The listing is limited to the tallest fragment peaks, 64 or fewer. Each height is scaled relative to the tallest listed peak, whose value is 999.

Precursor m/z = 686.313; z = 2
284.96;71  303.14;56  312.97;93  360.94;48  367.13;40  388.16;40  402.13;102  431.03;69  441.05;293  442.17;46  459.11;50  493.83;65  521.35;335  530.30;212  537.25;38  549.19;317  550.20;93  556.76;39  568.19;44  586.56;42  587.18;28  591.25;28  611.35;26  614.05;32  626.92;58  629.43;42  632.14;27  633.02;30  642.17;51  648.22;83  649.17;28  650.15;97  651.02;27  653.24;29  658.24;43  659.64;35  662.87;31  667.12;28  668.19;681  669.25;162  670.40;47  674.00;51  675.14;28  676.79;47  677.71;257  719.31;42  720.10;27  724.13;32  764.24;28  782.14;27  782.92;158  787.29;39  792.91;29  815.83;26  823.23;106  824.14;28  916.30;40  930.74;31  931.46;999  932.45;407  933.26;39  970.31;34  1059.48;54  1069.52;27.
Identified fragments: 303.14 y2, 402.13 y3, 549.19 y4, 648.22 y5, 719.31 y6, 931.46 y8, 1059.48 y9, 530.30 y9^2, 312.97 b2, 441.05 b3, 653.24 b5, 724.13 b6, 823.23 b7, 970.31 b8, 1069.52 b9, 521.35 y9-H2O^2, 284.96 a2, 442.17 b3 iso1, 550.20 y4 iso1, 649.17 y5 iso1, 824.14 b7 iso1, 932.45 y8 iso1
Top hit: YC(mmts)QPDAVFVQR (prob. 99%)
Monoisotopic mass: 1370.6111 Da; Share of listed intensity explained: 56%; Bond coverage: 7 of 10; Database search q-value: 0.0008; Protein: Chitin-binding type-2 domain-containing protein (ule-1, O01780); Order not shown by the fragments: Y1-C2, P4-D5, Q10-R11

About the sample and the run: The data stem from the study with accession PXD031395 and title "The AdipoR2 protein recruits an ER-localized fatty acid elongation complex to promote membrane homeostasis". Organisms in this study: Caenorhabditis elegans and Homo sapiens. Anti-HA immunoprecipitation, glycine elution; FASP (worms) or S-Trap (HEK293) trypsin digestion, C18 desalting; nanoLC C18 reversed-phase, data-dependent acquisition on Q Exactive HF (HCD) or Orbitrap Fusion (CID, ion trap); Proteome Discoverer/Mascot search. Sample conditions: material: whole worms; genotype: HA::PAQR-2 (endogenous tag); extract: anti-HA immunoprecipitate; method: Orbitrap Fusion, CID ion trap. The proteins underwent trypsin digestion. The experiment used CID for fragmentation. Expect fragment mass errors of up to 0.5 m/z.